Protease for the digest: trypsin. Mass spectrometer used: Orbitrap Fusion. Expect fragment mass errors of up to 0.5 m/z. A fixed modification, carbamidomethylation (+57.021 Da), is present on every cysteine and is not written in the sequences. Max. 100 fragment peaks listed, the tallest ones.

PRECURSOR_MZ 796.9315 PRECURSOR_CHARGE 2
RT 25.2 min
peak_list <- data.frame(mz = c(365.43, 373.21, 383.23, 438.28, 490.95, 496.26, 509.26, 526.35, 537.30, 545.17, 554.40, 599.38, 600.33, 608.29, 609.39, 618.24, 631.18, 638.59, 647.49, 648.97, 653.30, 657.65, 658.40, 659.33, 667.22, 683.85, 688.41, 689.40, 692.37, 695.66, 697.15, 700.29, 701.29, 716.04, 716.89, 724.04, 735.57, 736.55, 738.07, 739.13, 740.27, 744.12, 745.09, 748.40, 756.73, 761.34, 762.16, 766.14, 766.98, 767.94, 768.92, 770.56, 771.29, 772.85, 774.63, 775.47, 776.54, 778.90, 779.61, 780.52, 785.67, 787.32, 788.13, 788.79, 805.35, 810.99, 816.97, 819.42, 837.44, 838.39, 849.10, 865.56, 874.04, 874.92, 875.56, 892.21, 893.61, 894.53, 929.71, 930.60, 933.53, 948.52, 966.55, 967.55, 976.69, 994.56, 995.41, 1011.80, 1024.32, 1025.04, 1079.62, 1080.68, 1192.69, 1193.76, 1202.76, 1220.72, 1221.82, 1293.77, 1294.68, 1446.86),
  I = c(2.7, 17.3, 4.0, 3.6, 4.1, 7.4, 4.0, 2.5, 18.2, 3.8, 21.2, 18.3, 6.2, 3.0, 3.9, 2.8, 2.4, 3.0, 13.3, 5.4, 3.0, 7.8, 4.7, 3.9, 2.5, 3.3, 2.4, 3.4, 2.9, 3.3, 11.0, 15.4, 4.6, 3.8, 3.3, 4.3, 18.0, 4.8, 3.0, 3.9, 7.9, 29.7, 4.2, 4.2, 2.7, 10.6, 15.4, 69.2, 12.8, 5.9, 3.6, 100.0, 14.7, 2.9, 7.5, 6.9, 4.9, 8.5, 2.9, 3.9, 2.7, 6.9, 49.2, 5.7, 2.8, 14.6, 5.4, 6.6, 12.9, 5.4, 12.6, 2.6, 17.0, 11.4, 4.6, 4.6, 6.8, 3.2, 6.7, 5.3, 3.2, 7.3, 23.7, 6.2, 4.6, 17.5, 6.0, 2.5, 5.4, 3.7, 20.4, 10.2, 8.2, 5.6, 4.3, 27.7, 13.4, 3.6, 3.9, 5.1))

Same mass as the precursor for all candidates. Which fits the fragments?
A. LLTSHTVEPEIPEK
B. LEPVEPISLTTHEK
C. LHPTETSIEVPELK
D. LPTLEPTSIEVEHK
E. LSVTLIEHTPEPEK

E
Match counts for b and y ions: 9 for A, 7 for B, 7 for C, 4 for D and 18 for E.

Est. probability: 99%
Annotated peaks:
* 373.21 = y3
* 599.38 = y5
* 700.29 = y6
* 837.44 = y7
* 966.55 = y8
* 1079.62 = y9
* 1192.69 = y10
* 1293.77 = y11
* 647.49 = y11 2+
* 697.15 = y12 2+
* 893.61 = b8
* 994.56 = b9
* 1220.72 = b11
* 1446.86 = b13
* 819.42 = y7-H2O
* 948.52 = y8-H2O
* 383.23 = b4-H2O
* 496.26 = b5-H2O
* 609.39 = b6-H2O
* 875.56 = b8-H2O
* 1202.76 = b11-H2O
* 865.56 = a8
* 788.13 = prec-H2O 2+
* 600.33 = y5 iso1
* 701.29 = y6 iso1
* 838.39 = y7 iso1
* 894.53 = b8 iso1
* 967.55 = y8 iso1
* 995.41 = b9 iso1
* 1080.68 = y9 iso1
* 1193.76 = y10 iso1
* 1221.82 = b11 iso1